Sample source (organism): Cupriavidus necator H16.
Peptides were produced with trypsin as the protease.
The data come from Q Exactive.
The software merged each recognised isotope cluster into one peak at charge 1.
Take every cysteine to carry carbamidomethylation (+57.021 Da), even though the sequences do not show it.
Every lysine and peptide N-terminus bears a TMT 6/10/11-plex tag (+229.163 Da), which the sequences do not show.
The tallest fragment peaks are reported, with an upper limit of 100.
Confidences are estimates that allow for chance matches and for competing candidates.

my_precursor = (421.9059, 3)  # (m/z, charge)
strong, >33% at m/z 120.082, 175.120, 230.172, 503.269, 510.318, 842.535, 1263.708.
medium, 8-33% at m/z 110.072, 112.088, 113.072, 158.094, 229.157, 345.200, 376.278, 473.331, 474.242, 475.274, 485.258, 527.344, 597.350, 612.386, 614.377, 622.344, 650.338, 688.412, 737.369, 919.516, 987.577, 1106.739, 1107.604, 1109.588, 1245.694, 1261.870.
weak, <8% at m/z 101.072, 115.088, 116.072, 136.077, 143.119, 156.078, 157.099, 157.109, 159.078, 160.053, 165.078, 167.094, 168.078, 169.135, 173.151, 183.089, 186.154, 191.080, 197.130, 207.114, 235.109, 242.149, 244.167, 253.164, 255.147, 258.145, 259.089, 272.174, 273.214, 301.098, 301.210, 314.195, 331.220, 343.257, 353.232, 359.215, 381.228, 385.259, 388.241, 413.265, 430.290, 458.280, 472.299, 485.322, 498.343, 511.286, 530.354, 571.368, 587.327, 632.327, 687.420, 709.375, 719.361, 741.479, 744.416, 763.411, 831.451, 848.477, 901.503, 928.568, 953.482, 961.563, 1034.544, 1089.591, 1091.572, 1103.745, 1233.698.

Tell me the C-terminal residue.
That is arginine (R).

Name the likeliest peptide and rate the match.
DASFSPVRR
Posterior probability: 0.99

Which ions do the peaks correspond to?
175.12 [y1]; 331.22 [y2]; 430.29 [y3]; 527.34 [y4]; 614.38 [y5]; 381.23 [y6^2]; 848.48 [y7]; 919.52 [y8]; 345.20 [b1]; 503.27 [b3]; 650.34 [b4]; 737.37 [b5]; 1089.59 [b8]; 157.11 [y1-H2O]; 158.09 [y1-NH3]; 314.20 [y2-NH3]; 413.27 [y3-NH3]; 510.32 [y4-NH3]; 597.35 [y5-NH3]; 744.42 [y6-NH3]; 831.45 [y7-NH3]; 901.50 [y8-H2O]; 485.26 [b3-H2O]; 632.33 [b4-H2O]; 719.36 [b5-H2O]; 388.24 [a2]; 475.27 [a3]; 622.34 [a4]; 709.38 [a5]; 1263.71 [p]; 159.08 [int. AS]; 169.14 [int. PV-CO]; 197.13 [int. PV]; 207.11 [int. SF-CO]; 235.11 [int. SF]; 353.23 [int. PVR]; 112.09 [immonium R-NH3]; 120.08 [immonium F]; 230.17 [tag ion]

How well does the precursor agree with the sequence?
That is an error of +1.9 ppm, since the calculated m/z is 421.9051.

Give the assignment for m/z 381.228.
The annotation at m/z 381.228 is y6^2, which stands for the last 6 residues (FSPVRR), charge 2+.

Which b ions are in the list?
b1, b3, b4, b5 and b8.

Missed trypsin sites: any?
The sequence shows 1: after R8.